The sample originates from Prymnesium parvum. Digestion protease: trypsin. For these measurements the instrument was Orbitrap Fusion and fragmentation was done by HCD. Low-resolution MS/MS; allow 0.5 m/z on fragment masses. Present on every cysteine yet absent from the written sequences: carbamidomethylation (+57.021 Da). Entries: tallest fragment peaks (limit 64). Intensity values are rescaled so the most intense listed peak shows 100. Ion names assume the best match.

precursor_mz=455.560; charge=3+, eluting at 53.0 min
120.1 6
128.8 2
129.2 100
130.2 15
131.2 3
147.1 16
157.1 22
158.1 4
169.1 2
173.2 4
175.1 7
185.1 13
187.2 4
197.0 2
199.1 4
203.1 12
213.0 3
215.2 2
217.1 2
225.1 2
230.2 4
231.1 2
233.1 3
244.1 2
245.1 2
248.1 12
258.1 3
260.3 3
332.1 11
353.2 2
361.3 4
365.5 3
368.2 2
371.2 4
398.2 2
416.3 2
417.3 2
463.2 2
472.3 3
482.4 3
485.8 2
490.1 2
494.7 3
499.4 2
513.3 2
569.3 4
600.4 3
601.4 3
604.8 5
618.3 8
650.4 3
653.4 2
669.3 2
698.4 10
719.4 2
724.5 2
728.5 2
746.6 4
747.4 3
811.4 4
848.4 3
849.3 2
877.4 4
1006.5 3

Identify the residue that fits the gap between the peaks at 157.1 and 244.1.
Here the gap is 87.0, a match for serine (S) with its residue mass of 87.0.

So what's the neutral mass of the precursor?
The neutral mass is 1363.658 Da, from (m/z − 1.00728) × 3.

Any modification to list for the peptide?
No modification to report.

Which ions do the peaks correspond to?
mz,ion
147.1,y1
248.1,y2
361.3,y3
618.3,y5
746.6,y6
877.4,y7
1006.5,y8
604.8,y10^2
157.1,b2
244.1,b3
230.2,y2-H2O
472.3,y4-H2O
129.2,a2 or y1-H2O

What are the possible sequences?
GVSDEMKQELTK
Certainty: 0.99
Runners-up: n/a

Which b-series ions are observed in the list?
b2 and b3.

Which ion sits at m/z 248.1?
What appears at m/z 248.1 is y2, namely the last 2 residues (TK), charge 1+.

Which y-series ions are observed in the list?
y1, y2, y3, y5, y6, y7, y8 and y10.

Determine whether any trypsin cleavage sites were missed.
Missed cleavage count: 1; located after K7.